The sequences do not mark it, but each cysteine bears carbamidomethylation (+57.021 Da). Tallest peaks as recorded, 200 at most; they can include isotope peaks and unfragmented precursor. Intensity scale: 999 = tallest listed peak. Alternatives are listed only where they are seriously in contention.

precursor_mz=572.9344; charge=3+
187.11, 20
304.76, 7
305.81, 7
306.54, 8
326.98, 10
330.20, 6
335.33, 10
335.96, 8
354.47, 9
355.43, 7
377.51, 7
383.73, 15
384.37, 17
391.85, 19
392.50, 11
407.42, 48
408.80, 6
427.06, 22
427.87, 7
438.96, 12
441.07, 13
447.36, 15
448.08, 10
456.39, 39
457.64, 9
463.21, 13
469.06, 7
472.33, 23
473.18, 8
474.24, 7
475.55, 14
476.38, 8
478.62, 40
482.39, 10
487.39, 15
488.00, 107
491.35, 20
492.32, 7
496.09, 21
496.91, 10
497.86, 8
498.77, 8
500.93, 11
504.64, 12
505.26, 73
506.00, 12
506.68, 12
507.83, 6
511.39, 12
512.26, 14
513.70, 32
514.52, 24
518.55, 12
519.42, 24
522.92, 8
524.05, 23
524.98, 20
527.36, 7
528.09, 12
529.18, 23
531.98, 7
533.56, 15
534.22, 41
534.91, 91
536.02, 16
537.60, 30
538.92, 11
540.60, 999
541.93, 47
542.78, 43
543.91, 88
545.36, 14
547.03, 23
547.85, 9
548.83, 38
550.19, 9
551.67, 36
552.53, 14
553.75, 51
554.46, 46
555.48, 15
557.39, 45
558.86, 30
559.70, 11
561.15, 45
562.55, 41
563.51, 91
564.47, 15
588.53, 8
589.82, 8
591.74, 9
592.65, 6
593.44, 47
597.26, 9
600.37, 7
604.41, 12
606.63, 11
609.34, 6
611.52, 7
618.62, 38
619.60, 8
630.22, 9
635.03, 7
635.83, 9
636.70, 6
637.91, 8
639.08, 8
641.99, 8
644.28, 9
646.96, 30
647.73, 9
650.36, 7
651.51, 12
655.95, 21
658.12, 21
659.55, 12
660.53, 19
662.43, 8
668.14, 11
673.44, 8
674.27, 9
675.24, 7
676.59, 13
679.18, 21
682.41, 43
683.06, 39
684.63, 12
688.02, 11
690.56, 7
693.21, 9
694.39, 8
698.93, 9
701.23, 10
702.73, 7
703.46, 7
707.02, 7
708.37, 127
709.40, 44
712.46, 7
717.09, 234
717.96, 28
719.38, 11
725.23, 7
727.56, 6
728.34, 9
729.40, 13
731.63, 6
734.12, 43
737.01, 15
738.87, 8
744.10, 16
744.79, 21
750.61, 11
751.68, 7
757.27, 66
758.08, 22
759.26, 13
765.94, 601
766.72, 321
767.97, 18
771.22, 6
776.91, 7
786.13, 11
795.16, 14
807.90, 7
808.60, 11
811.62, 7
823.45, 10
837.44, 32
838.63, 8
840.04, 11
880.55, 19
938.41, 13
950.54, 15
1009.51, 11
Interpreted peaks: y(3)+ 407.42; y(5)+ 593.44; y(6)+ 708.37; y(7)+ 837.44; y(10)++ 618.62; y(11)++ 682.41; y(12)++ 765.94; y(13)+++ 543.91; b(11)++ 655.95; y(12)-H3PO4++ 717.09; b(8)-H3PO4++ 456.39; b(10)-H3PO4++ 557.39; p-H3PO4+++ 540.60; y(6)+ isotope 709.40; y(7)+ isotope 838.63
Peptide call: SVS[Phospho]QERLEDSVLM[Oxidation]K (confident)
PTMs: phosphorylation on S3 and oxidation on M13
Monoisotopic mass: 1715.7801 Da
Mass error: +0.7 ppm
Explained intensity: 45%
Bonds covered: 8 of 13
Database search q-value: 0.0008
Taxon: Mus musculus
Neutral mass: 1715.781 Da

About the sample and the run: Species sampled: Mus musculus. The study asks whether chitinase-like protein 3 (CHIL3), secreted by endothelial colony-forming cells, acts as a niche factor for neural stem cells. Mouse secondary neurospheres were cultured with recombinant CHIL3 or with control medium plus FGF-2 and EGF for 3 or 7 days, and their phosphoproteomes were compared by label-free nanoLC-MS/MS. Sample details: material: secondary neurospheres (neural stem cells). The proteins underwent trypsin digestion. The instrument in this experiment was LTQ Orbitrap. Fragment tolerance: 0.5 m/z.